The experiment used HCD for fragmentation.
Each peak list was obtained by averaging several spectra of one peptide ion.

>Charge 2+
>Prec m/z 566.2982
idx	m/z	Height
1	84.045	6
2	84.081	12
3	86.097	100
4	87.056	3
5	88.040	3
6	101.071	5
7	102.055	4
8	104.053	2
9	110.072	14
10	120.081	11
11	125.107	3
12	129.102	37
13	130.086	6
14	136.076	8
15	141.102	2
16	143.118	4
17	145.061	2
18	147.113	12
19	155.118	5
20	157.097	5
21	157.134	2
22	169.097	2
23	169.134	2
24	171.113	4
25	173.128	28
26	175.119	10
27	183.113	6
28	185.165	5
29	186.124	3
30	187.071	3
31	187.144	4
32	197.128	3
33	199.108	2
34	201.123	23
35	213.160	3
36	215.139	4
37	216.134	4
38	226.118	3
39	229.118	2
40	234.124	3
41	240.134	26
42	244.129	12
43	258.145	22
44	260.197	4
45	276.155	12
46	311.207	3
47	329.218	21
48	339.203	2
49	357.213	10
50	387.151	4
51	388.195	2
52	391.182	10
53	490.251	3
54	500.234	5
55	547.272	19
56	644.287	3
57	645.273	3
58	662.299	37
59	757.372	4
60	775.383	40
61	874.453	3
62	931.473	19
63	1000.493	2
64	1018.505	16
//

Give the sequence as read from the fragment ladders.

For precursor m/z 566.2982 and charge 2+: neutral mass 1130.582 Da.

y-ion series, C-terminus onward, starting at 19.018 (water plus a proton):
y1 147.113: +128.095 = K
y2 276.155: +129.042 = E
y3 391.182: +115.027 = D
y4 490.251: +99.069 = V
y5 547.272: +57.021 = G
y6 662.299: +115.027 = maybe D
y7 775.383: +113.084 = L/I
y8 874.453: +99.070 = V
y9 931.473: +57.020 = G
y10 1018.505: +87.032 = S
Step from the final y ion to the whole peptide (MH+): 113.08 = L/I

Reading the b ions from the N-terminus, with a proton (1.007) as the start:
b2 201.123: +200.116 = tentatively L/I + S, or T + V, order unknown
b3 258.145: +57.022 = G
b4 357.213: +99.068 = V

Reading, N- to C-terminus: LSGVL<gap 115.027>GVDEK (unresolved stretches are given as masses). L is written for L/I.

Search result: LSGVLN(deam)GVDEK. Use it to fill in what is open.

N(deam) accounts for the 115.027 gap (calc. 115.027).
Total: 1130.582 Da calculated, 1130.582 Da from the precursor.

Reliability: very strong
Annotation:
- Imm-L/I, 86.097
- y7, 775.383
- y6, 662.299
- y1-H2O, 129.102
- a2, 173.128
- b3-H2O, 240.134
- b2, 201.123
- b3, 258.145
- a4, 329.218
- y9, 931.473
- y5, 547.272
- y10, 1018.505
- y1, 147.113
- int SGV, 244.129
- Imm-K-NH3, 84.081
- y2, 276.155
- y3, 391.182
- b4, 357.213
- y1-NH3, 130.086
- b2-H2O, 183.113
- Imm-E-H2O, 84.045
- int GV, 157.097
- int VL-CO, 185.165
- int N(deam)GVD, 387.151
- y7-H2O, 757.372
- Imm-E, 102.055
- y8, 874.453
- int SGV-H2O, 226.118
- int VL, 213.160
- y6-H2O, 644.287
- Imm-D, 88.040
- y6-NH3, 645.273
- y4, 490.251
- int SG, 145.061
- int LN(deam), 229.118
- b4-H2O, 339.203
- y10-H2O, 1000.493
- y7^2+, 388.195